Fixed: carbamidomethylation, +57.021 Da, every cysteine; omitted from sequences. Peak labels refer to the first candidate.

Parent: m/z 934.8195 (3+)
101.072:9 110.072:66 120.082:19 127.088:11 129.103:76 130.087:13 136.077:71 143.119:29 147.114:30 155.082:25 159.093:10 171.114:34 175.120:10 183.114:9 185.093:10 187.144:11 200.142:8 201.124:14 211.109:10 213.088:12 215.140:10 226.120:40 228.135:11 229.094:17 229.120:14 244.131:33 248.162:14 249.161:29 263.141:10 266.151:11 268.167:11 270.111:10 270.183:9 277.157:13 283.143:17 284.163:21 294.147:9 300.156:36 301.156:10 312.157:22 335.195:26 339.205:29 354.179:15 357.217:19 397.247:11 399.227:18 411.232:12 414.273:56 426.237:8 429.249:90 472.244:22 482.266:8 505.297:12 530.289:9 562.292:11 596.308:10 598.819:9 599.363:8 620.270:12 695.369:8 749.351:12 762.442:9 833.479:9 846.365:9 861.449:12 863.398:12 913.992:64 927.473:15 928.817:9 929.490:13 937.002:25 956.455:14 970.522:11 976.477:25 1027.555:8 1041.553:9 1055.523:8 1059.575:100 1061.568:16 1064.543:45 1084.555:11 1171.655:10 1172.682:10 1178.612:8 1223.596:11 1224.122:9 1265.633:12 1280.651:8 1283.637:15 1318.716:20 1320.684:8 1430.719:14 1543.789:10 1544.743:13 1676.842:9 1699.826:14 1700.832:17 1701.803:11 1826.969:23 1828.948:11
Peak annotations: 147.114 (y1) | 248.162 (y2) | 335.195 (y3) | 505.297 (y5) | 762.442 (y8) | 833.479 (y9) | 1059.575 (y11) | 530.289 (y11(2+)) | 598.819 (y12(2+)) | 1430.719 (y14) | 1826.969 (y18) | 913.992 (y18(2+)) | 970.522 (y19(2+)) | 1027.555 (y20(2+)) | 244.131 (b2) | 357.217 (b3) | 472.244 (b4) | 749.351 (b6) | 863.398 (b7) | 976.477 (b8) | 129.103 (y1-H2O) | 130.087 (y1-NH3) | 159.093 (y3-H2O(2+)) | 1041.553 (y11-H2O) | 1178.612 (y12-H2O) | 1265.633 (y13-H2O) | 226.120 (b2-H2O) | 339.205 (b3-H2O) | 846.365 (b7-NH3) | 1055.523 (b9-H2O) | 928.817 (prec-H2O(3+)) | 143.119 (internal-IG-CO) | 171.114 (internal-IG) | 183.114 (internal-SI-H2O) | 185.093 (internal-PS) | 200.142 (internal-NI-CO) | 201.124 (internal-SI) | 228.135 (internal-NI) | 229.094 (internal-NN) | 229.120 (internal-LD) | 266.151 (internal-PSV-H2O) | 284.163 (internal-PSV) | 397.247 (internal-IPSV) | 110.072 (imm H) | 120.082 (imm F) | 136.077 (imm Y)
Leading candidate: DKLDYNNIPSVIFSHPEAGSIGLSTK, probability 99%
Modifications: none; Chemical formula: C125H196N32O41; Precursor error: +4.7 ppm; Cleavages seen: 15 of 25; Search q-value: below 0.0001; Stretches of unproven order: D1-K2, Y5-N6, P9-I12, F13-S14, P16-E17, G19-I21, G22-L23

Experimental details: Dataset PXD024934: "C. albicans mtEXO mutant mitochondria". Material from Candida albicans was analysed. Cleaved with trypsin. These are HCD spectra acquired on LTQ Orbitrap Elite.